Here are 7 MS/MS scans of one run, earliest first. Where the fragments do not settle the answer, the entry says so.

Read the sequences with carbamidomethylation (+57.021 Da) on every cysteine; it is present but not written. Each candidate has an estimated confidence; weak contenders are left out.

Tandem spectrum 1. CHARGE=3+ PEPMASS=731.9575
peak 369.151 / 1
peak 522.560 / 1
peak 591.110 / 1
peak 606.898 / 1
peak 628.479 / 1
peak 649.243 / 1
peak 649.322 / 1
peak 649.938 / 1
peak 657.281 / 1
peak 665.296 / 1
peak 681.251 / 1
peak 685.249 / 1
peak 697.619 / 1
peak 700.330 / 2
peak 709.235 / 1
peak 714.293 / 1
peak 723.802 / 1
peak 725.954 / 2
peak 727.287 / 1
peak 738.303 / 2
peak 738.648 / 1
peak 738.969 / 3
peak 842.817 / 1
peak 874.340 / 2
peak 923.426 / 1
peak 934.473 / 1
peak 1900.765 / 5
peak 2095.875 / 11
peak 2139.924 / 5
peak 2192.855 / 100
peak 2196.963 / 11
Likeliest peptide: no reliable match

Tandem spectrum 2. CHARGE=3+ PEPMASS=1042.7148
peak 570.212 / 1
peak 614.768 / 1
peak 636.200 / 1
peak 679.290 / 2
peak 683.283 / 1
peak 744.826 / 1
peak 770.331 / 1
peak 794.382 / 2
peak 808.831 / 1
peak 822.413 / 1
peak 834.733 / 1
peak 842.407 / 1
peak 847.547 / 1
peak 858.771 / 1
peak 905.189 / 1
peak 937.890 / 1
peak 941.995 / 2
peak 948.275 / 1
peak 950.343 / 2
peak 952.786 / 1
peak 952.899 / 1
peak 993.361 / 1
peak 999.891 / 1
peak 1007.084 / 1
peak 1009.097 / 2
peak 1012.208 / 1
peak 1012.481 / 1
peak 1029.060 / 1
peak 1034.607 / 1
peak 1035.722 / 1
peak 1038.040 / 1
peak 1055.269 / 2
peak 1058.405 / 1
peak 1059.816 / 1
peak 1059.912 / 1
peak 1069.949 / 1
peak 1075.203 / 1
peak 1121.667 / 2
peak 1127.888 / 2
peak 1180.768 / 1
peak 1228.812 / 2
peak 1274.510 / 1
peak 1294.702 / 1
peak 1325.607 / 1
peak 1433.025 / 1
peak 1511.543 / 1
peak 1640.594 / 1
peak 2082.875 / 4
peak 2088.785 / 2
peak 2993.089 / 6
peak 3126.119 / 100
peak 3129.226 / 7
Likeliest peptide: no peptide assigned

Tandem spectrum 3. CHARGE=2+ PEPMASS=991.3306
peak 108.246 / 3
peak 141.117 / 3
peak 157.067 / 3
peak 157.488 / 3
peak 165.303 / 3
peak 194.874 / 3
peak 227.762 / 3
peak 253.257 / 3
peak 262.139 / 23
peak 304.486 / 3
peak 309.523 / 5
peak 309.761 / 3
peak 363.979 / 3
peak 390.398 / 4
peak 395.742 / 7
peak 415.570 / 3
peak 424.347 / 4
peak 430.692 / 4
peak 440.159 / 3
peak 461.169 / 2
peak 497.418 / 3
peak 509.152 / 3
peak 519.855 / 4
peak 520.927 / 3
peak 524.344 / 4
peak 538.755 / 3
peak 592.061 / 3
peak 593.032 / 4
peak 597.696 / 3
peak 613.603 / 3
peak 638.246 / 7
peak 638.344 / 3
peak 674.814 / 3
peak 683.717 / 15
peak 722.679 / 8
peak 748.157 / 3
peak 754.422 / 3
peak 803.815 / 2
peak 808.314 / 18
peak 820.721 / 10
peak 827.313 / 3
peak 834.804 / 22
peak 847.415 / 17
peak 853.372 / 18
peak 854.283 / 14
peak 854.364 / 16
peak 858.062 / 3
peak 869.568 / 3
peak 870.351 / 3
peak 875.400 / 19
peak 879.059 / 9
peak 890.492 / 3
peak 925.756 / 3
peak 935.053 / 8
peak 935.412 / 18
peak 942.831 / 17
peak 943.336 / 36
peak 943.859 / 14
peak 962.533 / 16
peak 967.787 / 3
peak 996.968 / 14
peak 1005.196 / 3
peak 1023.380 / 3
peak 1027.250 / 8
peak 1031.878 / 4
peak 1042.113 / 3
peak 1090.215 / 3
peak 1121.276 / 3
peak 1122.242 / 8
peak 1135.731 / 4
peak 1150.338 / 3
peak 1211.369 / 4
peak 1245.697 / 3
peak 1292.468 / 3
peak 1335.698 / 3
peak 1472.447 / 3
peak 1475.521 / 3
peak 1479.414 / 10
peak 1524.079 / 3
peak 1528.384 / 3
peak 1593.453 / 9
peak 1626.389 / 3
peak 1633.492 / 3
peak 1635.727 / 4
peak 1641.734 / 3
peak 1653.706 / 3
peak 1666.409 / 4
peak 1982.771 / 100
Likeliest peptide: not identified

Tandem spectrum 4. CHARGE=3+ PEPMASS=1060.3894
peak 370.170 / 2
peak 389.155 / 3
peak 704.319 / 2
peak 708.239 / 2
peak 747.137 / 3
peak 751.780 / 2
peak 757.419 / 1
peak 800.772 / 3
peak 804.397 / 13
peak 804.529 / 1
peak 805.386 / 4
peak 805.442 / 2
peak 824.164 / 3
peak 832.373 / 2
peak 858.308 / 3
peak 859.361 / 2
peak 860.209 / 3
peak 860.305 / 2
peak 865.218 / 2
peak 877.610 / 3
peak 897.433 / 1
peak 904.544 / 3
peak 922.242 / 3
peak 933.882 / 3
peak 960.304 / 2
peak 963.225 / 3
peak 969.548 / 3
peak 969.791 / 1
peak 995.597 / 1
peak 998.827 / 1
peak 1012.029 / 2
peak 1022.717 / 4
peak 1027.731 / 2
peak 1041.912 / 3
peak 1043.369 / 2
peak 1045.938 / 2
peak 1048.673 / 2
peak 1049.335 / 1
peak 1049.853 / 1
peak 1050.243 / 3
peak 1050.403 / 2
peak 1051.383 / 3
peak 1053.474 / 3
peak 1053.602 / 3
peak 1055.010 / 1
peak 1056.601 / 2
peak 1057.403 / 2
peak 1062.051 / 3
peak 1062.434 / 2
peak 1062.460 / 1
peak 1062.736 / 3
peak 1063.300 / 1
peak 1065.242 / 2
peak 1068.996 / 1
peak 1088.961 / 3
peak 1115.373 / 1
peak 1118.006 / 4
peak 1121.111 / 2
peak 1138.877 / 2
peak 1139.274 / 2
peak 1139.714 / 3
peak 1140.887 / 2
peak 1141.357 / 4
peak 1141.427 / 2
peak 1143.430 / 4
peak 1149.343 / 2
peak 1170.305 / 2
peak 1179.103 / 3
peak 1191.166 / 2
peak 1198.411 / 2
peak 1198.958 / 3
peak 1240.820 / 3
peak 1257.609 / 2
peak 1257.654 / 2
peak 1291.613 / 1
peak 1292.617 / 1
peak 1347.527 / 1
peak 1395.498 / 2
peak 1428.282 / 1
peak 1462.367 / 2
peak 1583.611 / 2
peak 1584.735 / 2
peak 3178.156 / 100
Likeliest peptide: not identified

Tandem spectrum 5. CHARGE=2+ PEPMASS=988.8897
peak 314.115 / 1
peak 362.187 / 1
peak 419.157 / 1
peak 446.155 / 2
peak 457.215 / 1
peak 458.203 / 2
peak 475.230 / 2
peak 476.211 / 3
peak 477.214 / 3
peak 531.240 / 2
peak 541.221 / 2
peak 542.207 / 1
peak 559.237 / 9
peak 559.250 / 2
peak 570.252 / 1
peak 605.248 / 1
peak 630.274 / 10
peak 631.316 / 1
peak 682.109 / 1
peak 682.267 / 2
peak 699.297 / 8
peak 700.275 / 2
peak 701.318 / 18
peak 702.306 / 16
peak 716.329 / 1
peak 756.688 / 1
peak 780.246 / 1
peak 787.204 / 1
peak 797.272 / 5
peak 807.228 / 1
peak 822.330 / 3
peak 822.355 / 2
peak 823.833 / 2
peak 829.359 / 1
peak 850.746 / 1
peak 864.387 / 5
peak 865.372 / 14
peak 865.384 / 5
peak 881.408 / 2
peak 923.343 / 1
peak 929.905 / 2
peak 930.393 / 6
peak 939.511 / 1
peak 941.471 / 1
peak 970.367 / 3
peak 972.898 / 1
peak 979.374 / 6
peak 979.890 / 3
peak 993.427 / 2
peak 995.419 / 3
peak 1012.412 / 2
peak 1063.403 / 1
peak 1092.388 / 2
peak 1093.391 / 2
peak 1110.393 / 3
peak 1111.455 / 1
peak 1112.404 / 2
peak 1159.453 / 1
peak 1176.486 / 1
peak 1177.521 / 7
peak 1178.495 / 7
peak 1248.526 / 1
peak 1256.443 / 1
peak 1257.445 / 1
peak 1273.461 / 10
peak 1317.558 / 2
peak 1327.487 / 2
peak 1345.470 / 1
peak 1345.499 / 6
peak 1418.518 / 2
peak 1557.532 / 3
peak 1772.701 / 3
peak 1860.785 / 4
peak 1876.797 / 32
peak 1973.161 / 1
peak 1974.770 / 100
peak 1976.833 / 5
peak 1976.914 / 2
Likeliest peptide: no reliable match

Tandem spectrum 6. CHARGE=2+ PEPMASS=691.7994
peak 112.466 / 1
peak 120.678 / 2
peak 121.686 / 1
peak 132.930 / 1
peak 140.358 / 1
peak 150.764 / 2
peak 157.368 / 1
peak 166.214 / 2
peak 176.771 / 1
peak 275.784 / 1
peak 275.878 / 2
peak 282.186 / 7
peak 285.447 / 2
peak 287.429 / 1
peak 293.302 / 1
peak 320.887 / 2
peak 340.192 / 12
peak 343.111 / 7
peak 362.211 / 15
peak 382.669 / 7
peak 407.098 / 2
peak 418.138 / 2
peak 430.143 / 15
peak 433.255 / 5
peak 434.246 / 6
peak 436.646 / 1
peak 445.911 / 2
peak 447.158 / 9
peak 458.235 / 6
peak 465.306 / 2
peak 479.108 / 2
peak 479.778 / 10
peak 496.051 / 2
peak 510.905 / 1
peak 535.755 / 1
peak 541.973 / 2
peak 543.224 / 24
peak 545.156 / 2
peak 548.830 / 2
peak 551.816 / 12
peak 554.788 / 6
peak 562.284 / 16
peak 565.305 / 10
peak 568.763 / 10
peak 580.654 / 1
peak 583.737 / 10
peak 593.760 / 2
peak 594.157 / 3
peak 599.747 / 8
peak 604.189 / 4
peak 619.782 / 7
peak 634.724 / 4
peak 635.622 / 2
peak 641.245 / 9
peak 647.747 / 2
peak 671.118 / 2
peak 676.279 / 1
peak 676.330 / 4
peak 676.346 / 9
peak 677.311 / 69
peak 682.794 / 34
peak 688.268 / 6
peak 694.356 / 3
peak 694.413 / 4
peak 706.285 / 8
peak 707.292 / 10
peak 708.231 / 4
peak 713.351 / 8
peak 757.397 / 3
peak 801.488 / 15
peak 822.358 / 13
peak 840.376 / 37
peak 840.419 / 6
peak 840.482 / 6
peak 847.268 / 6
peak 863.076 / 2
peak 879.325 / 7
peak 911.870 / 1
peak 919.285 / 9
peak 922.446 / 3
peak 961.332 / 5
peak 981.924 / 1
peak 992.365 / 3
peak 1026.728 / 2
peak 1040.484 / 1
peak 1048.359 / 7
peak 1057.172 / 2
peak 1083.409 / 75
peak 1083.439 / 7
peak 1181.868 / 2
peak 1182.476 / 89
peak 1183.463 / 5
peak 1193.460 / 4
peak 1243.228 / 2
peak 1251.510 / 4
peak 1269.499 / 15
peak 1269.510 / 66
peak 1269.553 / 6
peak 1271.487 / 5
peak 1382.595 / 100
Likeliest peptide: none found

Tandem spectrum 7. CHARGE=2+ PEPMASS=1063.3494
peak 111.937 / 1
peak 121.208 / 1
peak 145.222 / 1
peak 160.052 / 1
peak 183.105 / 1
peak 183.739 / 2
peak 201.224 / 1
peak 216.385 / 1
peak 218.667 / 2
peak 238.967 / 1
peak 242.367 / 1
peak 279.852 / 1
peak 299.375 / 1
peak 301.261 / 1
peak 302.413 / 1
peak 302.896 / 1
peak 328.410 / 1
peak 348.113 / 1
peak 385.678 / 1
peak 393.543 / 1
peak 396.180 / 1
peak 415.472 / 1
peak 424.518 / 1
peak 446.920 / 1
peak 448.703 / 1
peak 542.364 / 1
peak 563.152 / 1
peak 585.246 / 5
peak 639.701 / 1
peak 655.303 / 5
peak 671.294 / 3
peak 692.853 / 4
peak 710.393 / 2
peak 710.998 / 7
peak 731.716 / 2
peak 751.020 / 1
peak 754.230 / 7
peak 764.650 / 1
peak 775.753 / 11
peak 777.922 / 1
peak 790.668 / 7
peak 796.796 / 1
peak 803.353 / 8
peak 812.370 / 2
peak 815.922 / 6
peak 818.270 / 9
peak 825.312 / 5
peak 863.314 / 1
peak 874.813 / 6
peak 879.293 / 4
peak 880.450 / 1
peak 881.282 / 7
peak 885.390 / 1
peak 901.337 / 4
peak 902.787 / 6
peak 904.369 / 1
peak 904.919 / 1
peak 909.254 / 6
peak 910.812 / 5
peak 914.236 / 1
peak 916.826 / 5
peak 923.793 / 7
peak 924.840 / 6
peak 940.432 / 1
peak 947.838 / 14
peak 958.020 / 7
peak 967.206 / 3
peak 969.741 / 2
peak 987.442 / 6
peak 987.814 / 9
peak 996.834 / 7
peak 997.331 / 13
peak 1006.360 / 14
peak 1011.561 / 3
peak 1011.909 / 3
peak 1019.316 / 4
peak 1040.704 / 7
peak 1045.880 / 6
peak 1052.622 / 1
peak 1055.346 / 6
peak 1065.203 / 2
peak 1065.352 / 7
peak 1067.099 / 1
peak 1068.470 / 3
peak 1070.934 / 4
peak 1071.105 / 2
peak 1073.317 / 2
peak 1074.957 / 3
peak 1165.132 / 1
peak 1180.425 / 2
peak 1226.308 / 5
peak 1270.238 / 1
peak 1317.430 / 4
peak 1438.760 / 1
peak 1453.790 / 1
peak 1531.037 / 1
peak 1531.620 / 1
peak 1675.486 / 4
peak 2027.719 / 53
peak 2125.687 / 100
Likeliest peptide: unassigned

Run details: Sampled organism(s): Homo sapiens. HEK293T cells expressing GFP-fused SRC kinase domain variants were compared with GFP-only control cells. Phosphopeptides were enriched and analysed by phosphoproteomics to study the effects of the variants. Conditions of this sample: strain: HEK293T; material: cell lysate; extract: TiO2 phosphopeptide enrichment. enzyme=trypsin.